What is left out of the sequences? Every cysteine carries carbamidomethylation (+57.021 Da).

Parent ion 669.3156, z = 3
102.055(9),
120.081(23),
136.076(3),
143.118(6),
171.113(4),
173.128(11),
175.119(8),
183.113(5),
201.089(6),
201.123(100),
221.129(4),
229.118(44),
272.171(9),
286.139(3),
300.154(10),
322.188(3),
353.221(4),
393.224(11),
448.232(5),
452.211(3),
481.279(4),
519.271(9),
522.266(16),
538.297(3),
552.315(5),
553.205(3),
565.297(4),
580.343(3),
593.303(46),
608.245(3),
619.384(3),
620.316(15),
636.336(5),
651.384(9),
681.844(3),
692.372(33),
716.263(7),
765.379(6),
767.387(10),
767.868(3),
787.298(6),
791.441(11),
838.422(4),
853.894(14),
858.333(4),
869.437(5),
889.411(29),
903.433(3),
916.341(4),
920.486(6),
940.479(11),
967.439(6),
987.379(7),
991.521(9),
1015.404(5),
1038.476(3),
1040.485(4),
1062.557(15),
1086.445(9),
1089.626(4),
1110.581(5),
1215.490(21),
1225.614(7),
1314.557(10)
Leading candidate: DLAGDGDHYAAEVVAEAFR
Confidence: 99%
Elemental formula: C87H128N24O31
Monoisotopic mass: 2004.9177 Da
Error: +3.6 ppm
Intensity explained: 70%
Bonds covered: 15 of 18
Peak annotations: 201.123 = a2 | 593.303 = y5 | 229.118 = b2 | 692.372 = y6 | 889.411 = y17++ | 120.081 = Imm-F | 1215.490 = b12 | 522.266 = y4 | 1062.557 = y10 | 853.894 = y16++ | 393.224 = y3 | 791.441 = y7 | 1314.557 = b13 | 300.154 = b3 | 1086.445 = b11 | 991.521 = y9 | 102.055 = Imm-E | 175.119 = y1 | 1225.614 = y11 | 920.486 = y8 | 143.118 = internal-VA-CO | 1015.404 = b10 | 171.113 = internal-VA | 681.844 = y12++ | 767.868 = y14++ | 322.188 = y2 | 136.076 = Imm-Y | 608.245 = b12++
Probably mixed in: SLPPAADLAESDAFTALCR/3 at m/z 668.99, with 448.232 = y3 | 519.271 = y4 | 620.316 = y5 | 767.387 = y6 | 838.422 = y7 | 1040.485 = y9

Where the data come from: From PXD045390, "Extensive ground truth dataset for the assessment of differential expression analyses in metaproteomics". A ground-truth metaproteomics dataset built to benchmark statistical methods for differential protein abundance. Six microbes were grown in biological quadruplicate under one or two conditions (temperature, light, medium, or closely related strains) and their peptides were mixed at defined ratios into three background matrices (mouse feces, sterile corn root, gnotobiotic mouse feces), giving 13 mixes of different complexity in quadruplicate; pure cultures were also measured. Proteolysis: trypsin. Fragmentation was carried out by HCD, with Orbitrap Exploris 480 as the instrument.